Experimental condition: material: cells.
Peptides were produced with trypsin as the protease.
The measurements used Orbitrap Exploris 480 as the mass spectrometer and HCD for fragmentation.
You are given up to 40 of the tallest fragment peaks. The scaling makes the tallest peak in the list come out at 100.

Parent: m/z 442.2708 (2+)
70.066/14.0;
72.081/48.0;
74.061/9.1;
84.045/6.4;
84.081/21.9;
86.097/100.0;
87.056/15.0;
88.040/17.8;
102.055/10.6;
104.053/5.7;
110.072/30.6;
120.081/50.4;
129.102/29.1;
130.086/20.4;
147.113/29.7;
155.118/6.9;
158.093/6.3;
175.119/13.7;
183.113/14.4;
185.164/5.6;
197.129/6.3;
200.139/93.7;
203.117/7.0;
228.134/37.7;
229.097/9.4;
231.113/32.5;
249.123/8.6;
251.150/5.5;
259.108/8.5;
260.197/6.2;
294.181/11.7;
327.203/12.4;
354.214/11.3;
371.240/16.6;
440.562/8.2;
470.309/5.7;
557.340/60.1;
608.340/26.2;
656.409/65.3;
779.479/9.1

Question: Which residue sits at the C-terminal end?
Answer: It is arginine (R).

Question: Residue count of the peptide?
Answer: Its length is 8 residues.

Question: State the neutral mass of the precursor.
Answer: By the relation M = (m/z − 1.00728) × 2, M is 882.527 Da.

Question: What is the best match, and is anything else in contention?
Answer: NLVSVPVR, probability 0.99

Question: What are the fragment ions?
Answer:
70.07,immonium P
72.08,immonium V
86.10,immonium L/I
87.06,a1
158.09,y1-17
175.12,y1
197.13,int(VP)
200.14,a2
228.13,b2
327.20,b3
354.21,y3-17
371.24,y3
470.31,y4
557.34,y5
656.41,y6

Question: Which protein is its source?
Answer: ATP synthase epsilon chain (atpC, A1B8P1), residues 15 to 22.